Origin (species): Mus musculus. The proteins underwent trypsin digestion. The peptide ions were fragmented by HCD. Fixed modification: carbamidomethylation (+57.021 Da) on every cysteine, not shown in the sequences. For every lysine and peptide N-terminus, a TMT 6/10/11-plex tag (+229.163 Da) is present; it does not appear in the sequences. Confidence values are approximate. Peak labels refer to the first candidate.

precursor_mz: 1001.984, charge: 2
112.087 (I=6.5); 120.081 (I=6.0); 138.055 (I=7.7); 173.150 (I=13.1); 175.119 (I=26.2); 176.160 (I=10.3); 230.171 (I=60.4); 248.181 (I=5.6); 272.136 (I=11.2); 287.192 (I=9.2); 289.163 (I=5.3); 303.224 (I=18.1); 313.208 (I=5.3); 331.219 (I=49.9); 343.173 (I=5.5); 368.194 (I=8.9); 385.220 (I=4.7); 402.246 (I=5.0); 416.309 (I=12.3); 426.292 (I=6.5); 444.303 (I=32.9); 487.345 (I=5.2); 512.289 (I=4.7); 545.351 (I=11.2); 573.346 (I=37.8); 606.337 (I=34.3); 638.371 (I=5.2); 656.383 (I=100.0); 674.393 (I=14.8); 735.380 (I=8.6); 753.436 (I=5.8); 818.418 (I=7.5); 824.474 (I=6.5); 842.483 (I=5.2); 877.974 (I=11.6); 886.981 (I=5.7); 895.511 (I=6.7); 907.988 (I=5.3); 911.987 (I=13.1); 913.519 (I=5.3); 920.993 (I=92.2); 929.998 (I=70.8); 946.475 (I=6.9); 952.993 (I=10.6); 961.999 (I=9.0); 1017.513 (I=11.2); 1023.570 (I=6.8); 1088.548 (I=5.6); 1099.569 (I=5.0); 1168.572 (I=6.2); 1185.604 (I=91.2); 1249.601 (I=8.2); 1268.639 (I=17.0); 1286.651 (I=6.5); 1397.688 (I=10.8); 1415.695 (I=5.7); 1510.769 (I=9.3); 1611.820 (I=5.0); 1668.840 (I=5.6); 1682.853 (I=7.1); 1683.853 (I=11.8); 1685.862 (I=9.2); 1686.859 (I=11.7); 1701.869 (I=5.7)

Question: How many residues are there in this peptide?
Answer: It has 15 residues.

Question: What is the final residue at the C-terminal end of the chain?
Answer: Arginine (R).

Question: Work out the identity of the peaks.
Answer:
175.119: y1 +R
289.163: y2 +N
402.246: y3 +L
606.337: y5 +GF
735.380: y6 +E
1249.601: y11
331.219: b1 +T
444.303: b2 +L
573.346: b3 +E
272.136: y2-NH3
385.220: y3-NH3
818.418: y7-CH4SO
946.475: y8-CH4SO
1017.513: y9-CH4SO
1088.548: y10-CH4SO
1185.604: y11-CH4SO
426.292: b2-H2O
656.383: b4-H3PO4
753.436: b5-H3PO4
824.474: b6-H3PO4
895.511: b7-H3PO4
1023.570: b8-H3PO4
303.224: a1
416.309: a2
545.351: a3
952.993: precursor-H3PO4 2+
368.194: int(PAAQ)
112.087: imm. R-NH3
120.081: imm. F
230.171: cleaved tag

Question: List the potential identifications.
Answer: TLET[+79.9663]PAAQM[+15.9949]EGFLNR, 99%

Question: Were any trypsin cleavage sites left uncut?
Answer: No.